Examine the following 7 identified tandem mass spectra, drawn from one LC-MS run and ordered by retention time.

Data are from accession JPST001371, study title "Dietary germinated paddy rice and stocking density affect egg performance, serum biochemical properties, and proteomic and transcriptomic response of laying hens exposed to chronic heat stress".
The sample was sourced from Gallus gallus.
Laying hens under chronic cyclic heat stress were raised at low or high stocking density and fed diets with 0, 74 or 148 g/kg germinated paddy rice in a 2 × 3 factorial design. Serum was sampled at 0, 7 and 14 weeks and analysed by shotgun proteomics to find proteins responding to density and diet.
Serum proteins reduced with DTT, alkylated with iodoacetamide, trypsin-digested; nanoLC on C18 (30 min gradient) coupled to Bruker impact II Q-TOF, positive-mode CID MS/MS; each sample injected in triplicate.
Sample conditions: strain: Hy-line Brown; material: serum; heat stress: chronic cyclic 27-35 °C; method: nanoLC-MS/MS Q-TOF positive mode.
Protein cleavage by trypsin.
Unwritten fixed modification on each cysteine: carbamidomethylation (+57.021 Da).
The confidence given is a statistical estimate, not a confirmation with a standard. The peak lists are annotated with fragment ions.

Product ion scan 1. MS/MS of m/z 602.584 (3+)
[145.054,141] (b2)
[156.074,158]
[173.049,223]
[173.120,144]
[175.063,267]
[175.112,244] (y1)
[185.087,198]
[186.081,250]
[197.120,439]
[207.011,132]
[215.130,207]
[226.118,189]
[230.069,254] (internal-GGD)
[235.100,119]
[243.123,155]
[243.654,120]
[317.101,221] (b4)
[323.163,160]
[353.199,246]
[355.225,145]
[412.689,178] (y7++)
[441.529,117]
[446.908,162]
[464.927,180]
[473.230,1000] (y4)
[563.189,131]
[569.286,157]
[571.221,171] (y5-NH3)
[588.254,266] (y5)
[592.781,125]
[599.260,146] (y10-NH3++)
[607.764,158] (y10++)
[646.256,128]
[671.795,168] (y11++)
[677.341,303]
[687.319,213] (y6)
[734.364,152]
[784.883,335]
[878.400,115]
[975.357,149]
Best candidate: SGGDFQQDFHVDPSNR (confidence 0.98)
Monoisotopic mass: 1804.7765 Da
Order taken from the database: S1-G2, G3-D4, Q7-F9, P13-N15

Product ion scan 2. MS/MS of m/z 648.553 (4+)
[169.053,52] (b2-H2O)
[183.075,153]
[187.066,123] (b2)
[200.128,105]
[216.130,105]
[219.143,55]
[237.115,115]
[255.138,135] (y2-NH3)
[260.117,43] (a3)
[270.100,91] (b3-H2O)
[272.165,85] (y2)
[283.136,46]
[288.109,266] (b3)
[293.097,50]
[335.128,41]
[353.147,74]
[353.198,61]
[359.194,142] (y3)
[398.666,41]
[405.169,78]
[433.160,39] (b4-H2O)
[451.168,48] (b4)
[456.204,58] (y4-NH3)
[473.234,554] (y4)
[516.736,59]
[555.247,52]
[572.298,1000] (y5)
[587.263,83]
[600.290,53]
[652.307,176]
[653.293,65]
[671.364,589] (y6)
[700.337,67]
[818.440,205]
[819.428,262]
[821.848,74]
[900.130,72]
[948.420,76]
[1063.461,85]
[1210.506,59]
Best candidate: ADTYFDNYRVGATGEIFVVNSPR (confidence 0.90)
Monoisotopic mass: 2590.2452 Da
Order taken from the database: A1-D2, F5-F17, P22-R23

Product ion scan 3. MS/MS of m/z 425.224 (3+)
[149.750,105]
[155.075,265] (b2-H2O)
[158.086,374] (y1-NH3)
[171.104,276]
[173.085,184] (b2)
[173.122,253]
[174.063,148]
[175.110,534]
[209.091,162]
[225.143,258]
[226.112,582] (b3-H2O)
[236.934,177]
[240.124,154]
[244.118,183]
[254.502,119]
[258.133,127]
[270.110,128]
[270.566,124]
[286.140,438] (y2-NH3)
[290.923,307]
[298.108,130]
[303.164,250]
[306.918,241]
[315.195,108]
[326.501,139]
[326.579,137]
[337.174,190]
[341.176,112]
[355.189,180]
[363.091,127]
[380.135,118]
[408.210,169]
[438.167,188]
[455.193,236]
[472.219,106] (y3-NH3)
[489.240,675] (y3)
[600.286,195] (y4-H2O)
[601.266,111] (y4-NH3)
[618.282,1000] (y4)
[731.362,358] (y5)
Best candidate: ATAVSLLEWQR (confidence 0.90)
Monoisotopic mass: 1272.6826 Da
Protein match: Vitellogenin-1 (VTG1, P87498)
Protein positions: 1874-1884
Order taken from the database: A1-T2, A3-L6, W9-R11

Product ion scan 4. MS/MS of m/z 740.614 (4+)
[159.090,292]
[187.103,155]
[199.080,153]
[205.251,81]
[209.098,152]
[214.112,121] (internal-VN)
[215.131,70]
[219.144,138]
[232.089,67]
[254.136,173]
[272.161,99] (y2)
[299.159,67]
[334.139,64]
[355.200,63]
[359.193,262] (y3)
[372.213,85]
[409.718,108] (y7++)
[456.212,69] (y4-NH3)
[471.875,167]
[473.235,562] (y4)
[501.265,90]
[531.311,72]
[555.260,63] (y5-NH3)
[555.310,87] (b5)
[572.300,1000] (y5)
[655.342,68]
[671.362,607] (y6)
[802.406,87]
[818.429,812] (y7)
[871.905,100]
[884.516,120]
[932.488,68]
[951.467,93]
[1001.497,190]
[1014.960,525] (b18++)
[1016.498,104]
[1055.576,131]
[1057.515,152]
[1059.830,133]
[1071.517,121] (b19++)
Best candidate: VIRADTYFDNYRVGATGEIFVVNSPR (confidence 0.90)
Monoisotopic mass: 2958.4988 Da
Order taken from the database: V1-D5, T6-E18, P25-R26

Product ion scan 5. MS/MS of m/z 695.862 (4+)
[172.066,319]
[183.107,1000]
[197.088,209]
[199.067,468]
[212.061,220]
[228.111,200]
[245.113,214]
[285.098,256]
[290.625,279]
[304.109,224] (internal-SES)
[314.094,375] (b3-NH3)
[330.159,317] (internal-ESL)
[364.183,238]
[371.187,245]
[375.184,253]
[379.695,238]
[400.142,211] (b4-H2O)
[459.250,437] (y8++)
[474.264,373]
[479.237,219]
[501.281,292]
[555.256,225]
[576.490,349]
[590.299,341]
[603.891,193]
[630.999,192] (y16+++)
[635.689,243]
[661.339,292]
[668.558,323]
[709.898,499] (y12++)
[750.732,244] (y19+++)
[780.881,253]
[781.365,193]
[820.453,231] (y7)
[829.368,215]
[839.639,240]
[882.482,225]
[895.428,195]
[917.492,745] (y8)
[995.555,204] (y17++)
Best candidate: NSESLIFVQTDKPIYKPGQTVLFR (confidence 0.90)
Monoisotopic mass: 2779.4909 Da
Protein match: Alpha-2-macroglobulin (A2M, A0A8V0ZSN0)
Protein positions: 123-146
Order taken from the database: N1-L5, I6-F7, Q9-K12, P13-K16, G18-R24

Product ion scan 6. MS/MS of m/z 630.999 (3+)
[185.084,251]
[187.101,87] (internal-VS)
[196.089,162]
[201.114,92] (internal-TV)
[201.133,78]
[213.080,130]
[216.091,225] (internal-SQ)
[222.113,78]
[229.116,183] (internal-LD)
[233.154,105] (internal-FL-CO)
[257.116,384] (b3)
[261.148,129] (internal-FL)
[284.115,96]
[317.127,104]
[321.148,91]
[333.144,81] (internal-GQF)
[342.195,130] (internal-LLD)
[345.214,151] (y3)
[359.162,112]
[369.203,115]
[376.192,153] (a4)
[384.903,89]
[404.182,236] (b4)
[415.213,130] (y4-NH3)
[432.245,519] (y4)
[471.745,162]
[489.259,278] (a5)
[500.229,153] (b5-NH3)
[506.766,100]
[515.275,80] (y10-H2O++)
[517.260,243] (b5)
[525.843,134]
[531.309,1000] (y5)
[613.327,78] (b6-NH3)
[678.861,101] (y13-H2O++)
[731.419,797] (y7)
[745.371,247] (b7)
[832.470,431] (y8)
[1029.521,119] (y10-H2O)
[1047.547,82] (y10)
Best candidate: AGQFLLDVSQTTVVSGIR (confidence 0.99)
Monoisotopic mass: 1890.0211 Da
Order taken from the database: A1-Q3, L6-D7, S9-Q10, T12-V13, G16-R18

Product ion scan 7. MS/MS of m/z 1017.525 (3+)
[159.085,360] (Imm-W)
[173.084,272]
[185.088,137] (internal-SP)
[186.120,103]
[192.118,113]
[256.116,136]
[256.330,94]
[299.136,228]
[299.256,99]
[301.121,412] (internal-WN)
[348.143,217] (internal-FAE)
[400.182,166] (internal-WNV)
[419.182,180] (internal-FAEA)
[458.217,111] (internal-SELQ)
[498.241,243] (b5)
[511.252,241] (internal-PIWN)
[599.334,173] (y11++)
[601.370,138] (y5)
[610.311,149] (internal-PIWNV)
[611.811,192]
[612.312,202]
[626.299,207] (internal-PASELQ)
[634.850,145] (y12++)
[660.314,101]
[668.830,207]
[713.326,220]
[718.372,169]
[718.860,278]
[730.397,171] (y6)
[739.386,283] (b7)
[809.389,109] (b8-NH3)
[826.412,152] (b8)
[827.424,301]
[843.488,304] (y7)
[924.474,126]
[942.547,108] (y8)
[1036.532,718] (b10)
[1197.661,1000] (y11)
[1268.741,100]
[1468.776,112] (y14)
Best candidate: IPASELQSPIWNVFAEAPSAVLENLKAR (confidence 0.90)
Monoisotopic mass: 3049.6237 Da
Protein match: Vitellogenin 2 (VTG2, A0A8V0Z932)
Protein positions: 1567-1594
Order taken from the database: I1-E5, L6-Q7, P9-I10, W11-F14, A15-E16, P18-A20, N24-R28